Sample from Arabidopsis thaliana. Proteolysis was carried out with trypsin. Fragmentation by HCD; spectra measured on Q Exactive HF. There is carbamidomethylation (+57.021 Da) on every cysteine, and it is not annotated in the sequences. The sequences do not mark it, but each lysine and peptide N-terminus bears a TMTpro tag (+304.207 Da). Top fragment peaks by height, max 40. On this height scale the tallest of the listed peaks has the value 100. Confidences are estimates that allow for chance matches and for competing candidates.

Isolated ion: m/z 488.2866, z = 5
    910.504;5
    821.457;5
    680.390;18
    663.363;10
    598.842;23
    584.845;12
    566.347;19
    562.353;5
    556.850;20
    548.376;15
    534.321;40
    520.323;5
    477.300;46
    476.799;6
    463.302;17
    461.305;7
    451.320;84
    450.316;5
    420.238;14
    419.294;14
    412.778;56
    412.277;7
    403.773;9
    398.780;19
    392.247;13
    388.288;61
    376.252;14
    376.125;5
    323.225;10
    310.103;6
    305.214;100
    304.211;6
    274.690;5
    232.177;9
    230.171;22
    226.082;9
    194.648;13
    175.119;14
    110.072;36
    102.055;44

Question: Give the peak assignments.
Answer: y(1) +K (451.320) | y(2) +D (566.347) | y(3) +N (680.390) | y(4) 2+ +K (556.850) | b(1) +S (392.247) | b(2) 2+ +K (412.778) | b(3) 2+ +E (477.300) | b(4) 2+ +N (534.321) | b(5) 2+ +E (598.842) | b(6) 2+ +E (663.363) | b(2)-H2O 2+ (403.773) | internal-KE (562.353) | imm E (102.055) | tag ion (305.214)

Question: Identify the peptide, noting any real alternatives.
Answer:
1) SKENEEKNDK	0.99

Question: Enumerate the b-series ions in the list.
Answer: b1, b2, b3, b4, b5 and b6.

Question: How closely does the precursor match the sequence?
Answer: Theoretical m/z 488.2866; mass error 0.0 ppm.

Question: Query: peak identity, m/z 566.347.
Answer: The ion y(2) gives the peak at m/z 566.347; it corresponds to the last 2 residues (DK), charge 1+.

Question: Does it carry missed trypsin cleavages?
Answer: The peptide has 2, after K2 and K7.